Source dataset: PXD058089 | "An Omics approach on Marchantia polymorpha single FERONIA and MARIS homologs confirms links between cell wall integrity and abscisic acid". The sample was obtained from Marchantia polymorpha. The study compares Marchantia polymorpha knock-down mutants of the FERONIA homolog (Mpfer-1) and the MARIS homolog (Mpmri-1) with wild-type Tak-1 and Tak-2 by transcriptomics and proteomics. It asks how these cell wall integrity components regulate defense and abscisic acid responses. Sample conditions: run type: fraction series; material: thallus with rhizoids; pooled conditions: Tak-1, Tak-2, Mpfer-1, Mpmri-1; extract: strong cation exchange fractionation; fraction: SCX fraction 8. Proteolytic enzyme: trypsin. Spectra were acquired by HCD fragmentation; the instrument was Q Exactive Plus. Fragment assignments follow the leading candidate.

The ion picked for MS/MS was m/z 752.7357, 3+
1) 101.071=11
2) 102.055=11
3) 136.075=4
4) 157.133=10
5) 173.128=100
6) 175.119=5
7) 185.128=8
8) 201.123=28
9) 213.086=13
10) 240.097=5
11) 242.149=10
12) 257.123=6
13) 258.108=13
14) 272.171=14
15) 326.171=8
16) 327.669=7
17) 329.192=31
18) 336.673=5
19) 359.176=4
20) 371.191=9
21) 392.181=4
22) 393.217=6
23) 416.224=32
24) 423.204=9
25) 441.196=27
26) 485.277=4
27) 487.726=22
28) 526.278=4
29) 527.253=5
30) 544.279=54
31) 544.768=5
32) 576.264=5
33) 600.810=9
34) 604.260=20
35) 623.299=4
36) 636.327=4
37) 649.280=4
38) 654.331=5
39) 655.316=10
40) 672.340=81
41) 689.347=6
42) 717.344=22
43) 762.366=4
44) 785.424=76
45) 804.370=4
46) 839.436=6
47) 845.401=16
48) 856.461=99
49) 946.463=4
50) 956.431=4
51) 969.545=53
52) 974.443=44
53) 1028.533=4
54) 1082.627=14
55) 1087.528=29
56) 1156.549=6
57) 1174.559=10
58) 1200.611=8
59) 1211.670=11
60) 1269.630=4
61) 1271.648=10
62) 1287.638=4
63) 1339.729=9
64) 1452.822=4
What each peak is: y1+ +R at 175.119; y2+ +P at 272.171; y3+ +G at 329.192; y4+ +S at 416.224; y5+ +Q at 544.279; y6+ +Q at 672.340; y6++ at 336.673; y7+ +I at 785.424; y7++ at 393.217; y8+ +A at 856.461; y9+ +L at 969.545; y9++ at 485.277; y10+ +L at 1082.627; y11+ +E at 1211.670; y12+ +Q at 1339.729; y13+ +L at 1452.822; y18++ at 1028.533; b2+ +SL at 201.123; b7+ at 804.370; b10+ +LQE at 1174.559; b11+ +L at 1287.638; y5-NH3+ at 527.253; y6-H2O+ at 654.331; y6-NH3+ at 655.316; y6-H2O++ at 327.669; y8-NH3+ at 839.436; b6-H2O+ at 623.299; b10-H2O+ at 1156.549; b11-H2O+ at 1269.630; a2+ at 173.128; int(LA-CO) at 157.133; int(LA) at 185.128; int(PD) at 213.086; int(QE-H2O) at 240.097; int(LQ) at 242.149; int(QQ) at 257.123; int(QE) at 258.108; int(LPD) at 326.171; int(LQE) at 371.191; int(LDY) at 392.181; int(PDLD) at 441.196; int(PDLDY) at 604.260; int(PDLDYL) at 717.344; imm Q at 101.071; imm E at 102.055; imm Y at 136.075
Proposed peptide: SLPDLDYLQELLAIQQSGPR - 99%
Modified residues: none
Chemical formula: C100H162N26O33
Calculated monoisotopic mass: 2255.1798 Da
Matched intensity: 82%